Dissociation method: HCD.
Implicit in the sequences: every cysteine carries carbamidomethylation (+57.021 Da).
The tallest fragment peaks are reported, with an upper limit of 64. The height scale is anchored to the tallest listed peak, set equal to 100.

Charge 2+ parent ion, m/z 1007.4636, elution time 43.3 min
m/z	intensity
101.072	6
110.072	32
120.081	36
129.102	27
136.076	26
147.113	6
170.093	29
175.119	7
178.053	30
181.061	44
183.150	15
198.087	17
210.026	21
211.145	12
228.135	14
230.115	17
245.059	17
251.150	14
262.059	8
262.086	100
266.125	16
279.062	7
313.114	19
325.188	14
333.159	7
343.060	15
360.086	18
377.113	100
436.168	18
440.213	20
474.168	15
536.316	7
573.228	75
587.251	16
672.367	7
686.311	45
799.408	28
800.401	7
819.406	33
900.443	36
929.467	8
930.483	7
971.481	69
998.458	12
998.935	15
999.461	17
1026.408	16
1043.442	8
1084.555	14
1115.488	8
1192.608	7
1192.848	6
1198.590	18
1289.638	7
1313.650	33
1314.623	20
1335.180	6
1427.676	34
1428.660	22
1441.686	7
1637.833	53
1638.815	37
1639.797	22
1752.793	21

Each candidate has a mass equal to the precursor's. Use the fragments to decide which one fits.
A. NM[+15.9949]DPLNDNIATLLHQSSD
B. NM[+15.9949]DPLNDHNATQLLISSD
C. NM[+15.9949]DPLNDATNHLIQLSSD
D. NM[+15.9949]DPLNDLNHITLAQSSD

A, i.e. NM[+15.9949]DPLNDNIATLLHQSSD.

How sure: 0.99
Annotation: 101.072 -> immonium Q; 110.072 -> immonium H; 183.150 -> int(PL-CO); 198.087 -> b2-CH4SO; 211.145 -> int(PL); 228.135 -> int(LN); 245.059 -> b2-NH3; 251.150 -> int(LH); 262.086 -> b2; 266.125 -> int(HQ); 313.114 -> b3-CH4SO; 325.188 -> int(PLN); 360.086 -> b3-NH3; 377.113 -> b3; 436.168 -> y4; 440.213 -> int(DPLN); 474.168 -> b4; 573.228 -> y5; 587.251 -> b5; 686.311 -> y6; 799.408 -> y7; 819.406 -> y15++; 900.443 -> y8; 971.481 -> y9; 998.458 -> precursor-H2O++; 998.935 -> precursor-NH3++; 1026.408 -> b9-NH3; 1043.442 -> b9; 1084.555 -> y10; 1198.590 -> y11; 1313.650 -> y12; 1427.676 -> y13; 1441.686 -> b13; 1637.833 -> y15